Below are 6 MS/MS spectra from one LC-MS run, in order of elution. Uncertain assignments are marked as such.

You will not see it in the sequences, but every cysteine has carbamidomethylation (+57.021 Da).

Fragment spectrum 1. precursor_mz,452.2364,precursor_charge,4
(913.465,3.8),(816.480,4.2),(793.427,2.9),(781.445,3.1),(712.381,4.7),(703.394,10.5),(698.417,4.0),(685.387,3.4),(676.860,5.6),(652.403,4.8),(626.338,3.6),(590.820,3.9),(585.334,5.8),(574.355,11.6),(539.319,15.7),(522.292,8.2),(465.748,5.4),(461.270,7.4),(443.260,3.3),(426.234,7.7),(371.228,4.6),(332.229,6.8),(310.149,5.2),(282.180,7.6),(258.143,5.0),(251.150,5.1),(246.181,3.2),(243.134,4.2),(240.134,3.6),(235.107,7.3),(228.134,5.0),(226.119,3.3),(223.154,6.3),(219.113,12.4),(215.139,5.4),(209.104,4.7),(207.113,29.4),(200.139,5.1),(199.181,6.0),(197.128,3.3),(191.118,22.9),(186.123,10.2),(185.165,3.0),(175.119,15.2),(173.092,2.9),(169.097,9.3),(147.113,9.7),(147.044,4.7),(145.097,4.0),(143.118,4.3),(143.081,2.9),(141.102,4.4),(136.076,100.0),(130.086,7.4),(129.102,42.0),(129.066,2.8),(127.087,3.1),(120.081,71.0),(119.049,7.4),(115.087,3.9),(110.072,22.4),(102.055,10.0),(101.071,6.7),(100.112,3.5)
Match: YAFATAHIHGEIYRR selected as M+1
Estimated confidence: very high, 99%
Could also be: none
Mods: none | Explained intensity: 58% | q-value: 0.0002 | Residues the ladder does not order: Y1-A2, G10-R14
What each peak is: y1 (175.12), y6 (793.43), y7++ (465.75), y8++ (522.29), y9++ (590.82), y10++ (626.34), y11++ (676.86), y12++ (712.38), b2 (235.11), y7-NH3 (913.47), a2 (207.11), int(AT-CO) (145.10), int(AT) (173.09), int(AF-CO) (191.12), int(AH) (209.10), int(EI-CO) (215.14), int(AF) (219.11), int(HI-CO) (223.15), int(EI) (243.13), int(HI) (251.15), int(TAH) (310.15), immonium E (102.06), immonium H (110.07), immonium F (120.08), immonium Y (136.08)

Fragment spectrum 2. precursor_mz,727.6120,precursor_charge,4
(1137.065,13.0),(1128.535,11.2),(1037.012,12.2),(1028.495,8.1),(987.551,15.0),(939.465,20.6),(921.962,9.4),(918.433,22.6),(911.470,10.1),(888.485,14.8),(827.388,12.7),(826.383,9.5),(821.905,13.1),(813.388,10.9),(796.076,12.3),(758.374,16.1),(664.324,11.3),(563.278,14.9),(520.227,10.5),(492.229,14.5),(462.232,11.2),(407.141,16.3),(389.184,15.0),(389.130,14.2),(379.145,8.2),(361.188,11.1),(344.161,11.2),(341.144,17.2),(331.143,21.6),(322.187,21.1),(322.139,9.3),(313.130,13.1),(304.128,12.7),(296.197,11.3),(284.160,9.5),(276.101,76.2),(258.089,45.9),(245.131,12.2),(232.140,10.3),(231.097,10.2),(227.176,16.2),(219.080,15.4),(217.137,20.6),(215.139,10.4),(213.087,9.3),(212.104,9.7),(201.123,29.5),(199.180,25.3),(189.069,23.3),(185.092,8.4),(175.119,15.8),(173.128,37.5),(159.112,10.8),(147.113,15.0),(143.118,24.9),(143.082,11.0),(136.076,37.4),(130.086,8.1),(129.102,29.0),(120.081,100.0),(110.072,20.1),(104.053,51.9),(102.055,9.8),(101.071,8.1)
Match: MGSMIISLTETVCATNLCNRPRPGAR selected as M+2
Estimated confidence: high, 90%
Could also be: none
Mods: only the fixed ones | Explained intensity: 36% | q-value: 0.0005 | Source protein: Urokinase plasminogen activator surface receptor (Plaur, P35456) | Residues the ladder does not order: M1-G2, S7-L8, T9-E10, T11-V12, C13-A25
What each peak is: y1 (175.12), y14++ (821.91), y16++ (921.96), y18++ (1037.01), y20++ (1137.07), y20+++ (758.37), y21+++ (796.08), b2 (189.07), b3 (276.10), b4 (407.14), b5 (520.23), y14-NH3++ (813.39), y18-NH3++ (1028.50), b3-H2O (258.09), b4-H2O (389.13), a4 (379.15), a5 (492.23), int(VCA) (331.14), int(GSMI) (389.18), immonium E (102.06), immonium M (104.05)

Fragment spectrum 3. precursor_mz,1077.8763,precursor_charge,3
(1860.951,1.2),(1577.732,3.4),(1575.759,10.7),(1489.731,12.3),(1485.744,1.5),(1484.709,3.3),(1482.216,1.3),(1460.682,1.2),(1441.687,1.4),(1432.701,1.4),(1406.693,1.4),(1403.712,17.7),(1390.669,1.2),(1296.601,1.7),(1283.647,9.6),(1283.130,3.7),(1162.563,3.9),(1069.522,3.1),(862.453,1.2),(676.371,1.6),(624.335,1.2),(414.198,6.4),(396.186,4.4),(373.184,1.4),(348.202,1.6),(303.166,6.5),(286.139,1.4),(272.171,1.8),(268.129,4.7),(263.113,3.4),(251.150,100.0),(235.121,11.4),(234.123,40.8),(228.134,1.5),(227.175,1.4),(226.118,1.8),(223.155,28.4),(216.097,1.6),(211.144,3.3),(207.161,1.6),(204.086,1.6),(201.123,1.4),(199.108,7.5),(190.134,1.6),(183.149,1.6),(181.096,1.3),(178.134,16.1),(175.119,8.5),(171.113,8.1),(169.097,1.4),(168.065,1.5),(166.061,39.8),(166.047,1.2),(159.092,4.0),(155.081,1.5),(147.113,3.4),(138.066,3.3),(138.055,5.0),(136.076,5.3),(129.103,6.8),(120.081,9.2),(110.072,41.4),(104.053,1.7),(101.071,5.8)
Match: LHPTSQPLFAFEWRDPGMGISGQLTWTR selected as M+3
Estimated confidence: moderate, 80%
Could also be: none
What each peak is: y1 (175.12), y5 (676.37), y13 (1403.71), y16 (1860.95), y22++ (1283.13), y24++ (1390.67), y26++ (1489.73), b2 (251.15), b3 (348.20), y25-NH3++ (1432.70), a2 (223.16), int(PG) (155.08), int(GI) (171.11), int(PT-H2O) (181.10), int(PL-CO) (183.15), int(PT) (199.11), int(IS) (201.12), int(PL) (211.14), int(SQ) (216.10), int(QP) (226.12), int(HP) (235.12), int(PTS-H2O) (268.13), int(PTS) (286.14), int(PTSQ) (414.20), int(PTSQPL) (624.34), immonium Q (101.07), immonium M (104.05), immonium H (110.07), immonium F (120.08), immonium W (159.09)

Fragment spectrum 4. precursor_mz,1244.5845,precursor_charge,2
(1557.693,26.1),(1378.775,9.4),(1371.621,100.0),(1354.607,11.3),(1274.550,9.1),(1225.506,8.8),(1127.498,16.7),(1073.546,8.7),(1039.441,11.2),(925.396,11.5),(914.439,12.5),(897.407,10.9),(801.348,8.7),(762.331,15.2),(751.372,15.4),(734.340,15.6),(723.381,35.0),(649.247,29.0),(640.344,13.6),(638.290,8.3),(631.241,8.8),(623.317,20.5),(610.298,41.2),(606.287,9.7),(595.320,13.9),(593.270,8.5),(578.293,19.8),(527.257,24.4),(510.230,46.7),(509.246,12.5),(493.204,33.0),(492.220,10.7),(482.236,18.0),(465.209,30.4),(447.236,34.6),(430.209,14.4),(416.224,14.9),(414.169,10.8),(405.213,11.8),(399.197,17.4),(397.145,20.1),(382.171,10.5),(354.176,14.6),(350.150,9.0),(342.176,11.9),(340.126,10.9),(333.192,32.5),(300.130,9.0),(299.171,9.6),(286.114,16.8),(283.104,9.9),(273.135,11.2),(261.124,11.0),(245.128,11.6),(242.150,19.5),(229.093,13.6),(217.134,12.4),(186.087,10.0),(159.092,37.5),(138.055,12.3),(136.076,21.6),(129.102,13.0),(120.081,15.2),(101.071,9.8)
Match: LGGNGQLQYWPFSS(fo)SDLYNWK
Estimated confidence: very low, 30%
Could also be: LGGNGQLQYWPFS(fo)SSDLYNWK, very low, 30%; LGGNGQLQYWPFSSS(fo)DLYNWK, very low, 30%
What each peak is for the first candidate: y2 (333.19), y3 (447.24), y4 (610.30), y5 (723.38), y9 (1127.50), y11 (1371.62), y12 (1557.69), b4 (342.18), b5 (399.20), b6 (527.26), b7 (640.34), y1-H2O (129.10), y3-NH3 (430.21), y4-NH3 (593.27), y11-NH3 (1354.61), b5-NH3 (382.17), b6-H2O (509.25), b6-NH3 (510.23), b7-NH3 (623.32), b8-NH3 (751.37), b9-NH3 (914.44), int(GQ) (186.09), int(PF-CO) (217.13), int(GGN) (229.09), int(QL) (242.15), int(PF) (245.13), int(GGNG) (286.11), int(GQL) (299.17), int(NGQ) (300.13), int(YW) (350.15), int(LQY) (405.21), int(PFSS(fo)SD) (649.25), immonium Q (101.07), immonium F (120.08), immonium Y (136.08), immonium W (159.09)

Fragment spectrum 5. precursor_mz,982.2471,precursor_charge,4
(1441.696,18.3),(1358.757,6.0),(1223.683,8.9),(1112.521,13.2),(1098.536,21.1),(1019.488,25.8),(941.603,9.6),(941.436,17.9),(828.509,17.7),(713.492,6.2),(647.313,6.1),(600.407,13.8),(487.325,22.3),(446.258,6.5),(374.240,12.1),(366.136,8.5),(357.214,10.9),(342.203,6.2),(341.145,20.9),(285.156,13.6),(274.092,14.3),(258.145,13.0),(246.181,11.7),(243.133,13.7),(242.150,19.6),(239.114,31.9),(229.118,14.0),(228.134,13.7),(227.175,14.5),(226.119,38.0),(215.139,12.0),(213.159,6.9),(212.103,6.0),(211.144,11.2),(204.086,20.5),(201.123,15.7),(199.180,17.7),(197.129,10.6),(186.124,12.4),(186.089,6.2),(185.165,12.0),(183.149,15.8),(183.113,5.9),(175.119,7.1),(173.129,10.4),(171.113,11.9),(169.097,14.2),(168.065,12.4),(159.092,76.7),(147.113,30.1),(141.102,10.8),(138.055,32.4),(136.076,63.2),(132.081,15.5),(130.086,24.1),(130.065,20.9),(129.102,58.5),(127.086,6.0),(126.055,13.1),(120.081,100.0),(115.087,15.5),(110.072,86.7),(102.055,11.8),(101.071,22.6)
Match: RRWVTFCSAEWPTFGVGWPQDGTFNLDIILQVK selected as M+2
Estimated confidence: moderate, 75%
Could also be: RRWVTFCSAEWPTFGVGWPQDGTFN(deam)LDIILQVK selected as M+1, very low, 10%
What each peak is for the first candidate: y1 (147.11), y2 (246.18), y3 (374.24), y4 (487.33), y5 (600.41), y6 (713.49), y8 (941.60), b10++ (647.31), b17++ (1019.49), b18++ (1112.52), y1-H2O (129.10), y1-NH3 (130.09), y3-NH3 (357.21), int(PQD) (341.15), int(LDI) (342.20), immonium Q (101.07), immonium E (102.06), immonium F (120.08), immonium W (159.09)

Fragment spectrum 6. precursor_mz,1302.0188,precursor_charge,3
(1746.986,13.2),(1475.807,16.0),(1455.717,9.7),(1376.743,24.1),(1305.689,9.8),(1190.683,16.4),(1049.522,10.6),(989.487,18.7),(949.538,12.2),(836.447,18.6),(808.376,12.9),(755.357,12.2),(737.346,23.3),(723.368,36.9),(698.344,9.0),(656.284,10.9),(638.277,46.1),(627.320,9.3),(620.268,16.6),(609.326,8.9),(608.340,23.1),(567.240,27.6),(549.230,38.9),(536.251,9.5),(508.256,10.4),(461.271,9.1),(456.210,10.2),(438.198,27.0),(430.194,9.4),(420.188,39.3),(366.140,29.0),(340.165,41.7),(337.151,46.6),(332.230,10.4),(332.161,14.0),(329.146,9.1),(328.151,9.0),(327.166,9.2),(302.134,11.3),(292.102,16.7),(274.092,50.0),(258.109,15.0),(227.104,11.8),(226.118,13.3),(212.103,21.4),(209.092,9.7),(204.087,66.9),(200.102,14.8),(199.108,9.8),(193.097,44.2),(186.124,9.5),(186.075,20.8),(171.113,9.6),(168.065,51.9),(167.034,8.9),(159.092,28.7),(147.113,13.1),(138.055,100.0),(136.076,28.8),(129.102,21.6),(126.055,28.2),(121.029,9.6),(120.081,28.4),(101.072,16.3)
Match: EPQTEAVAQLAQELYNSGLLGTLVADLQLIDFEGKK selected as M+2
Estimated confidence: moderate, 80%
Could also be: EPQTEAVAQLAQELYN(deam)SGLLGTLVADLQLIDFEGKK selected as M+1, very low, 5%
Source protein: Calcium-binding protein 39 (Cab39, Q06138)
What each peak is for the first candidate: y1 (147.11), y3 (332.23), y4 (461.27), y5 (608.34), y6 (723.37), y7 (836.45), y8 (949.54), y10 (1190.68), y11 (1305.69), y12 (1376.74), y13 (1475.81), y16 (1746.99), b2 (227.10), b4 (456.21), b6 (656.28), b7 (755.36), y1-H2O (129.10), b2-H2O (209.09), b3-H2O (337.15), b4-H2O (438.20), b5-H2O (567.24), b6-H2O (638.28), b7-H2O (737.35), b8-H2O (808.38), b10-H2O (1049.52), a2 (199.11), a3 (327.17), int(TEA) (302.13), int(AQE) (329.15), int(QTEA) (430.19), immonium Q (101.07), immonium F (120.08), immonium Y (136.08)

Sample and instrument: The study covers Homo sapiens and Mus musculus. Conditions of this sample: strain: Pan02 (pancreatic cancer cell line); material: exosomes from cell culture supernatant; extract: sequential ultracentrifugation, tryptic digest. Proteolysis was carried out with trypsin. These are HCD spectra.